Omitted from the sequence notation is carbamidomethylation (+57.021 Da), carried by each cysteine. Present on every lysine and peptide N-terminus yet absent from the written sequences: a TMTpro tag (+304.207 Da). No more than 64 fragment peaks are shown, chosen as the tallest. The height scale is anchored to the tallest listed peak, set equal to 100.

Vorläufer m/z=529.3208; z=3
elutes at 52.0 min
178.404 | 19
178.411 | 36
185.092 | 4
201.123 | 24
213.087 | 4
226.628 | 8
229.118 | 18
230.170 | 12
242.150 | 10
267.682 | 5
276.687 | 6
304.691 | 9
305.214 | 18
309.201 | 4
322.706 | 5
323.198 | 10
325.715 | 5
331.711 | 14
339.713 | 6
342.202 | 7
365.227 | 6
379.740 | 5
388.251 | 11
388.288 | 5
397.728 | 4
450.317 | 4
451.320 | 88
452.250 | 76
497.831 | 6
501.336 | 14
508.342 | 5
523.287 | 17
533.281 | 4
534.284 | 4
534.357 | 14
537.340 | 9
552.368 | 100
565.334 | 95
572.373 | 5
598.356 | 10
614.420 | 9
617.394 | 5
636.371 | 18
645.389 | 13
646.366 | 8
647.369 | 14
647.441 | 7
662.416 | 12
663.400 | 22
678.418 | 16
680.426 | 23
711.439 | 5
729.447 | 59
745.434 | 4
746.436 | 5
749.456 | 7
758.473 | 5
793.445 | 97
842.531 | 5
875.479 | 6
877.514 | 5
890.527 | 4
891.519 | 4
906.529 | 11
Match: M[+15.9949]LLDLQTK, almost certain
Error: -0.0 ppm
Bonds covered: 7 of 7
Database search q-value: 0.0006
Protein's organism: Homo sapiens
Residues whose order the peaks leave open: none
Annotation: y1 +K = 451.320 | y2 +T = 552.368 | y2^2+ = 276.687 | y3 +Q = 680.426 | b1 +M[+15.9949] = 452.250 | b2 +L = 565.334 | b3 +L = 678.418 | b4 +D = 793.445 | b5 +L = 906.529 | y2-H2O = 534.357 | y2-H2O^2+ = 267.682 | y3-H2O = 662.416 | y3-NH3 = 663.400 | y3-H2O^2+ = 331.711 | y4-H2O^2+ = 388.251 | y5-H2O = 890.527 | b2-CH4SO = 501.336 | b3-CH4SO = 614.420 | b4-CH4SO = 729.447 | b5-CH4SO = 842.531 | a2 = 537.340 | int. LD-CO = 201.123 | int. LD = 229.118 | int. LQ = 242.150 | int. LLD = 342.202 | tag ion = 305.214

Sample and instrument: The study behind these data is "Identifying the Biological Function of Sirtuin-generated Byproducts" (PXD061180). Sampled organism(s): Homo sapiens. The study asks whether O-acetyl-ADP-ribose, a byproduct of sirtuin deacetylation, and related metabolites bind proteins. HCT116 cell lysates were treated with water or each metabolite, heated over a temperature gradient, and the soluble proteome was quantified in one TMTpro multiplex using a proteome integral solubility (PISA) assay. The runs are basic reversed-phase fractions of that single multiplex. Sample details: strain: HCT116; material: cell lysate; extract: soluble fraction after 48-58 °C heat gradient; multiplexed treatments: water control, O-acetyl-ADP-ribose, ADP-ribose, nicotinamide, NAD, AMP (1 mM each). The peptides result from digestion with trypsin. The instrument was Orbitrap Fusion Lumos, and the fragmentation method was HCD.